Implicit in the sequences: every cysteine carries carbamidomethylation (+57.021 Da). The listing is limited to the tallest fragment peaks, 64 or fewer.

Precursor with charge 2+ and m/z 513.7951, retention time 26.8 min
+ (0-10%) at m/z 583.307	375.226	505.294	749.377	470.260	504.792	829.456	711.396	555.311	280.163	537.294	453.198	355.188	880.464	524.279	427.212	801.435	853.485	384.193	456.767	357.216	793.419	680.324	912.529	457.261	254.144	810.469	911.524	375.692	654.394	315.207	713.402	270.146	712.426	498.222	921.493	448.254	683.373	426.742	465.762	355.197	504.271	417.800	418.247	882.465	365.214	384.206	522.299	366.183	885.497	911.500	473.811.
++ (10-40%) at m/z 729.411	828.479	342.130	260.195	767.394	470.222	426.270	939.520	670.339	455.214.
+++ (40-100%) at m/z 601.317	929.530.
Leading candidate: PTVKPEDLK - 99%
Matched intensity: 76%
Backbone bonds with an ion: 8 of 8
Organism: Caulobacter vibrioides
Observed mass: 1025.576 Da
Cleavage: one end was not made by the enzyme
Residues the ladder does not order: none
Peak assignments: 260.195 is y2, 280.163 is b3-H2O, 342.130 is internal PED, 355.197 is internal KPE, 357.216 is y3-H2O, 365.214 is y6++, 375.226 is y3, 375.692 is b7-NH3++, 384.206 is b7++, 426.270 is b4, 455.214 is internal PEDL, 470.222 is internal KPED, 504.271 is y4, 504.792 is p-H2O++, 505.294 is p-H2O++ M+1, 583.307 is y5-H2O, 601.317 is y5, 711.396 is y6-H2O, 729.411 is y6, 749.377 is b7-H2O, 767.394 is b7, 810.469 is y7-H2O, 828.479 is y7, 880.464 is b8, 911.524 is y8-H2O, 912.529 is y8-H2O M+1, 929.530 is y8

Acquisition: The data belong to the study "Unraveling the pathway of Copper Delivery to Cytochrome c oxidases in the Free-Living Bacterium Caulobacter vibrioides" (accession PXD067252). Sample origin: Caulobacter vibrioides NA1000. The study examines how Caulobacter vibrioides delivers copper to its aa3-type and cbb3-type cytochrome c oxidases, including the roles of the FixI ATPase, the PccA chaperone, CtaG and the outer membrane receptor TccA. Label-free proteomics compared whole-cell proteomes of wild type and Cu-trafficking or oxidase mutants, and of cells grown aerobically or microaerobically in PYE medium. Sample details: strain: NA1000; material: whole cells. For digestion, trypsin was used. Which instrument? timsTOF Pro.